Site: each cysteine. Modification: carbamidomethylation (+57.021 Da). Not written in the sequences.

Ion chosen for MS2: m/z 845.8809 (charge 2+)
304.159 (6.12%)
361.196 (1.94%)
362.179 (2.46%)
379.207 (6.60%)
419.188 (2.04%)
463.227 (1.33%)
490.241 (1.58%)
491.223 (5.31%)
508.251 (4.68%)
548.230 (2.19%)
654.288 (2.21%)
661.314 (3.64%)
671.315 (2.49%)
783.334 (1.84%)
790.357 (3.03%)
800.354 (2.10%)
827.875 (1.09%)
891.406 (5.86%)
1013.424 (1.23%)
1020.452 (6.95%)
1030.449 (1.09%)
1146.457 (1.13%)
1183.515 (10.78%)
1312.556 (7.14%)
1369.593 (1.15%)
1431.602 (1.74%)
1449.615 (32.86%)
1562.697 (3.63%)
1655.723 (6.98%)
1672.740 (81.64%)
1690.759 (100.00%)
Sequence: QLHEYETELEDER 99%
Mods: none
Formula: C71H107N19O29
Theoretical neutral mass: 1689.7482 Da
Precursor error: -0.6 ppm
Share of listed intensity explained: 71%
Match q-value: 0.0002
Source protein: Myosin-11 (MYH11, P35749)
Protein positions: 1597-1609
Measured neutral mass: 1689.747 Da
Labelled peaks:
m/z 304.159: y2
m/z 361.196: b3-H2O
m/z 362.179: b3-NH3
m/z 379.207: b3
m/z 419.188: y3
m/z 490.241: b4-H2O
m/z 491.223: b4-NH3
m/z 508.251: b4
m/z 548.230: y4
m/z 654.288: b5-NH3
m/z 661.314: y5
m/z 671.315: b5
m/z 783.334: b6-NH3
m/z 790.357: y6
m/z 800.354: b6
m/z 891.406: y7
m/z 1013.424: b8-NH3
m/z 1020.452: y8
m/z 1030.449: b8
m/z 1183.515: y9
m/z 1312.556: y10
m/z 1369.593: b11-H2O
m/z 1431.602: y11-H2O
m/z 1449.615: y11
m/z 1562.697: y12
m/z 1690.759: precursor

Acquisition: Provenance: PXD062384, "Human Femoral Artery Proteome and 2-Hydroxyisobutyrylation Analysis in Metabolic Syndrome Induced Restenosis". This one is from Homo sapiens. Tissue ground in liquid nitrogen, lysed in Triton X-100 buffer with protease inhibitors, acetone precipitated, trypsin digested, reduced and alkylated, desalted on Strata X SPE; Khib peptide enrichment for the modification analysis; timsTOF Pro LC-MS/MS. Peptides were produced with trypsin as the protease. The measurements were made on timsTOF Pro. Peaks come from MaxQuant's processed lists, in which most multiply charged fragments are given as 1+.